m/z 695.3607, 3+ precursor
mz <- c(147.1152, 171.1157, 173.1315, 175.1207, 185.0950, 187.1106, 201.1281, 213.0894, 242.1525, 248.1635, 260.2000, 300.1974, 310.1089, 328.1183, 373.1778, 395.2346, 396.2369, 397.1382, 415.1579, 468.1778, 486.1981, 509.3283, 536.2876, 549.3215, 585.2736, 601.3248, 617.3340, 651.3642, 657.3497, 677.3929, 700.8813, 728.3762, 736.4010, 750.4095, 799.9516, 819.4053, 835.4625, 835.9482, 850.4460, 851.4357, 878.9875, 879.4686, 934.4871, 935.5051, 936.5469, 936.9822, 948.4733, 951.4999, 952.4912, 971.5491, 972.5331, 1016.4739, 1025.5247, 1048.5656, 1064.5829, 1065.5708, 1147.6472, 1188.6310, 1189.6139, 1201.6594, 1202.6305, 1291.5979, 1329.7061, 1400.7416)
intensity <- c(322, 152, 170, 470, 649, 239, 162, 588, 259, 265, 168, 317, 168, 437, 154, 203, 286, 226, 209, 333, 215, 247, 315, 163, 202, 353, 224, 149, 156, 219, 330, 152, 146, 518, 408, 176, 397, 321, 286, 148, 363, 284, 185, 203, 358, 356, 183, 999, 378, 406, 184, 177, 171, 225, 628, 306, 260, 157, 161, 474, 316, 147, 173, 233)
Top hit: DPDSAVVAQHLTNTVFVDR, near certain, 99%
Error: +12.9 ppm | Explained intensity: 46% | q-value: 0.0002 | From protein: Serine/arginine-rich splicing factor 11 (SRSF11, Q05519) | Position in protein: 85-103 | Specificity: one end was not made by the enzyme | Order not fixed by the main ion series: D1-P2, T14-V15, F16-D18
Ions assigned: y8 (951.50), a2 (185.10), y9 (1064.58), b2 (213.09), y13^2 (750.41), y1 (175.12), b3 (328.12), y14^2 (799.95), y15^2 (835.46), y16^2 (878.99), y10^2 (601.32), b5-H2O (468.18), y12^2 (700.88), y4 (536.29), y7 (850.45), y12 (1400.74), b4-H2O (397.14), y11 (1329.71), b3-H2O (310.11), int(DSAV) (373.18), int(AV) (171.12), y6 (736.40)

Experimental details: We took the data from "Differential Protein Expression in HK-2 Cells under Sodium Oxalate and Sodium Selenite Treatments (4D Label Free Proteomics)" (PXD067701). The sample was obtained from Homo sapiens. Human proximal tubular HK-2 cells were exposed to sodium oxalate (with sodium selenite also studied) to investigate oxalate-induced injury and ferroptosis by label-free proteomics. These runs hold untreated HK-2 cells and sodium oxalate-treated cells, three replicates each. Sample conditions: strain: HK-2; material: cells. Proteolysis was carried out with trypsin. Instrument and fragmentation method: Q Exactive, HCD.